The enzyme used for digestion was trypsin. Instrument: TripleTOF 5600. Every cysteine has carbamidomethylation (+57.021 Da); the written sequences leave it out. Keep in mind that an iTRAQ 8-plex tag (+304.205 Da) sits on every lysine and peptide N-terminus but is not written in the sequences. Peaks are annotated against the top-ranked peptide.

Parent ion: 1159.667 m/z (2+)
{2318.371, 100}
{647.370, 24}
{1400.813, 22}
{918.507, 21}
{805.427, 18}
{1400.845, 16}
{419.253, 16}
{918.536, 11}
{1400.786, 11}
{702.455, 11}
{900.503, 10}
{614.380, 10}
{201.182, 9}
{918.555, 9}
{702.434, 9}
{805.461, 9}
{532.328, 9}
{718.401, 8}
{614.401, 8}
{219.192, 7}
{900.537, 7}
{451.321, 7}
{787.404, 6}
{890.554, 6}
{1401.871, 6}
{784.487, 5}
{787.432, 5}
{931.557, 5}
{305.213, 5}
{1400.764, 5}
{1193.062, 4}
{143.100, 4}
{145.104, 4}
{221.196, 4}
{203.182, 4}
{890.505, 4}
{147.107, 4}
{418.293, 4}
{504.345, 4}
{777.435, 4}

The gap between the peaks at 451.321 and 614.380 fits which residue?
It works out to 163.059, which fits tyrosine (Y) (residue mass 163.063).

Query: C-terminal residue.
Lysine [K].

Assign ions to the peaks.
y1 +K: 451.321
y2 +Y: 614.380
y4 +GI: 784.487
y5 +F: 931.557
y10: 1400.813
b1 +N: 419.253
b3 +ID: 647.370
b4 +A: 718.401
b5 +S: 805.427
b6 +I: 918.507
b5-H2O: 787.432
b6-H2O: 900.503
a2: 504.345
a5: 777.435
whole tag: 305.213

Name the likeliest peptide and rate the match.
#1 NIDASIPTGTIFGIYK (0.99)

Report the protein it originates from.
fructose-bisphosphatase (Ahy_B03g063337, A0A444ZWW0), residues 123 to 138.

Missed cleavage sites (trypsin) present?
None were missed.

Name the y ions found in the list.
y1, y2, y4, y5 and y10.

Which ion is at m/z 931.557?
The ion y5 gives the peak at m/z 931.557; it corresponds to the last 5 residues (FGIYK), charge 1+.